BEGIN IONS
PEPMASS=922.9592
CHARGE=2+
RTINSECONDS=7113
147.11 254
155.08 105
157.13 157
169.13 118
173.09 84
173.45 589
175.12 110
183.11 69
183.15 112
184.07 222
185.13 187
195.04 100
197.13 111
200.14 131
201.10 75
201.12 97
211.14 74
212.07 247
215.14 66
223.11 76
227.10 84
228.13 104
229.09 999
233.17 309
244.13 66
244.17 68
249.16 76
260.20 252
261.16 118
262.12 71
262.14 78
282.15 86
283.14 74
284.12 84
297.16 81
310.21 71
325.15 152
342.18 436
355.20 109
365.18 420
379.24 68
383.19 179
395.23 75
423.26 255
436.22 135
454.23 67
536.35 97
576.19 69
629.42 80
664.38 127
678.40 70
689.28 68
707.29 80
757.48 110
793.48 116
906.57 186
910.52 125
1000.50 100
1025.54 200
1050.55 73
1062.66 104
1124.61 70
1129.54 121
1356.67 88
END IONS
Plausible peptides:
1) NNIFNIEDDSFIYLK (firm, 99%)
Modified residues: none
Molecular formula: C85H125N19O27
Precursor mass error: +2.5 ppm
Matched intensity: 33%
Bond coverage: 9 of 14
From protein: AlwI restriction endonuclease (HMPREF0397_1779, D5REZ4)
Taxon: Fusobacterium nucleatum
Ions assigned: 147.11 (y1), 201.10 (a2), 212.07 (b2-NH3), 229.09 (b2), 260.20 (y2), 325.15 (b3-NH3), 342.18 (b3), 423.26 (y3), 536.35 (y4), 1000.50 (y8), 1129.54 (y9), 1356.67 (y11)

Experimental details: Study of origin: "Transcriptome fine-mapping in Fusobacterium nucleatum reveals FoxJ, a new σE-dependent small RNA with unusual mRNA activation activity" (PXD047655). The material is from Fusobacterium nucleatum subsp. nucleatum ATCC 23726. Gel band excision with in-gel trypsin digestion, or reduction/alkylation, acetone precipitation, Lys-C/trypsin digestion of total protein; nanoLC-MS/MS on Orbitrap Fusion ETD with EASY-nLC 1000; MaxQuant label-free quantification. Sample details: strain: ATCC 23726; material: cells; genome: NZ_CP028109.1. The proteins underwent trypsin digestion. MS instrument: Orbitrap Fusion | fragmentation: HCD.